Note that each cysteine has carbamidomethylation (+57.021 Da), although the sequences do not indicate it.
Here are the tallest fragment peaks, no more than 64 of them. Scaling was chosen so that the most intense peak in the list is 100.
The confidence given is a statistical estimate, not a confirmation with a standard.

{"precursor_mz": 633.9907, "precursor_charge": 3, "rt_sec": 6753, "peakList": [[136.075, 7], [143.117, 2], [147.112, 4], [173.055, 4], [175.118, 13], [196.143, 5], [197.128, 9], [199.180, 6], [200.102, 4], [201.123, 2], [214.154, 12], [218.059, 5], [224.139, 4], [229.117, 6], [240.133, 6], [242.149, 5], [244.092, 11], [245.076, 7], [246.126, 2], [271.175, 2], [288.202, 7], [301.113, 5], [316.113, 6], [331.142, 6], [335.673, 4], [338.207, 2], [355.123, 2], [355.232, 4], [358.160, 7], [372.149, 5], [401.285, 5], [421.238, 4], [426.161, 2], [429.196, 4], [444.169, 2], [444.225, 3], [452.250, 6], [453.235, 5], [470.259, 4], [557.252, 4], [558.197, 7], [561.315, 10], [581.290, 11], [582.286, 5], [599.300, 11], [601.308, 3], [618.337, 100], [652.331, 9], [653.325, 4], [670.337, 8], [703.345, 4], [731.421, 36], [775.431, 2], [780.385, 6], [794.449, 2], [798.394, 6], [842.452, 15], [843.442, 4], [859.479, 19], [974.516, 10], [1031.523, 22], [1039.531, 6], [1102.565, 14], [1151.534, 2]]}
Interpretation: QILDEAQAGDQIGCLLR (99%)
Modifications: only the fixed ones
Chemical formula: C79H134N24O28S
Calculated monoisotopic mass: 1898.9520 Da
Backbone bonds with an ion: 14 of 16
Protein: Elongation factor Tu, mitochondrial (MEDL_8704, A0A8S3QDV1)
Location: 325-341
Taxon: Mytilus edulis
Measured neutral mass: 1898.950 Da
Residues the ladder does not order: Q1-I2, G9-D10
Peak labels:
internal-GD	173.06
y1	175.12
internal-AQ	200.10
internal-LD-CO	201.12
a2	214.15
internal-GC	218.06
b2-H2O	224.14
internal-LD	229.12
b2	242.15
internal-DQ	244.09
internal-DE	245.08
y2-NH3	271.18
y2	288.20
internal-GDQ	301.11
internal-DEA	316.11
internal-IGC	331.14
b3-NH3	338.21
b3	355.23
internal-LDE	358.16
internal-QAGD	372.15
y3	401.29
internal-LDEA	429.20
internal-DEAQ	444.17
internal-IGCL	444.23
b4-H2O	452.25
b4-NH3	453.24
b4	470.26
y4	561.32
b5-H2O	581.29
b5	599.30
y5-NH3	601.31
y5	618.34
b6-H2O	652.33
b6	670.34
y6	731.42
b7-H2O	780.39
b7	798.39
y7-NH3	842.45
y7	859.48
y9	1031.52
y10	1102.57
b11-H2O	1151.53

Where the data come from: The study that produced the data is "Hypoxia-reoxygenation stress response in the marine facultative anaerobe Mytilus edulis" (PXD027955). Taxon: Mytilus edulis. Conditions of this sample: material: digestive gland mitochondria; extract: phosphoprotein enrichment; treatment: normoxic control. Enzyme used for proteolysis: trypsin. Instrument used: Q Exactive.